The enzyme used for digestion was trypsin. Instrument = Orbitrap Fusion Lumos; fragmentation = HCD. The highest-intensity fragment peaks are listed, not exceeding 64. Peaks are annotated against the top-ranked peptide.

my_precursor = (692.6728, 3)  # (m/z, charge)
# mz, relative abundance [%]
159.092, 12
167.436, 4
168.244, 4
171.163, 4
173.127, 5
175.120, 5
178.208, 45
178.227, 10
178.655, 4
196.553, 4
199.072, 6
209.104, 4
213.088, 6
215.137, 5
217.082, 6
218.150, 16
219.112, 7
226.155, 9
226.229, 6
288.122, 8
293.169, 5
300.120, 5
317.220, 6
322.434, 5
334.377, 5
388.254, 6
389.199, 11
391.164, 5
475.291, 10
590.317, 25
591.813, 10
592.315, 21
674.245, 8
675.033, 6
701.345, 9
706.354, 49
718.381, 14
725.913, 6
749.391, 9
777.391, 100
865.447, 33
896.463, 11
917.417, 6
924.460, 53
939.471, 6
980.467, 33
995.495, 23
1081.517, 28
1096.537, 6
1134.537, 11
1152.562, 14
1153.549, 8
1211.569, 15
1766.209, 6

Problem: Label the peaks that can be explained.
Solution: b7 (777.391) | b8 (924.460) | b6 (706.354) | y8 (865.447) | y9 (980.467) | y10 (1081.517) | y6 (590.317) | b9 (995.495) | y2 (218.150) | b11 (1211.569) | y7 (718.381) | y11 (1152.562) | b7^2 (389.199) | a8 (896.463) | y11-H2O (1134.537) | y5 (475.291) | a7 (749.391) | y7-NH3 (701.345) | SEA internal (288.122) | AF internal (219.112) | SE internal (217.082) | y4 (388.254) | y3 (317.220) | SE-H2O internal (199.072) | b10 (1096.537) | DFQ internal (391.164)

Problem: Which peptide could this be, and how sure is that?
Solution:
#1 RLYGSEAFATDFQDSAVAK - firm, 99%

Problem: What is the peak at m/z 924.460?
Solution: m/z 924.460, ion b8, the first 8 residues (RLYGSEAF), charge 1+.